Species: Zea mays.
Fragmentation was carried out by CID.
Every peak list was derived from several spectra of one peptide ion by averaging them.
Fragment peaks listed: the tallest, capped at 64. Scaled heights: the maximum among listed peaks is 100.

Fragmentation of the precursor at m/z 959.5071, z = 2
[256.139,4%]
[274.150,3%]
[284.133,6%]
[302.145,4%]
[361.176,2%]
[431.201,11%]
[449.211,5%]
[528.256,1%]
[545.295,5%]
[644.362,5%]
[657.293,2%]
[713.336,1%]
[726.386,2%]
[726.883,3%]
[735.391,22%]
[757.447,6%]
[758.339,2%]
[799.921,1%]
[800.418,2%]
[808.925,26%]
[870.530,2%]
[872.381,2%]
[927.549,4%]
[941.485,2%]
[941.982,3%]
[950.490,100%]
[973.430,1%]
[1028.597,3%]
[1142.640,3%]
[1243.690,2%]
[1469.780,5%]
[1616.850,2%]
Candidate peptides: {"W[Oxidation]VFPETNTGIIVLAEGR": "99%"}
Chemical formula: C88H136N22O26
Calculated mass: 1916.9996 Da
Share of listed intensity explained: 96%
Bonds covered: 11 of 16
Order not shown by the fragments: W1-V2, P4-E5, L13-A14, E15-R17
Ion assignments:
274.150,a_2
284.133,b_2-H2O
302.145,b_2
361.176,y_3
431.201,b_3-H2O
449.211,b_3
528.256,b_4-H2O
545.295,y_5
644.362,y_6
657.293,b_5-H2O
726.386,y_14-H2O++
726.883,y_14-NH3++
735.391,y_14++
757.447,y_7
758.339,b_6-H2O
799.921,y_15-H2O++
800.418,y_15-NH3++
808.925,y_15++
870.530,y_8
872.381,b_7-H2O
927.549,y_9
950.490,p-H2O++
973.430,b_8-H2O
1028.597,y_10
1142.640,y_11
1243.690,y_12
1469.780,y_14
1616.850,y_15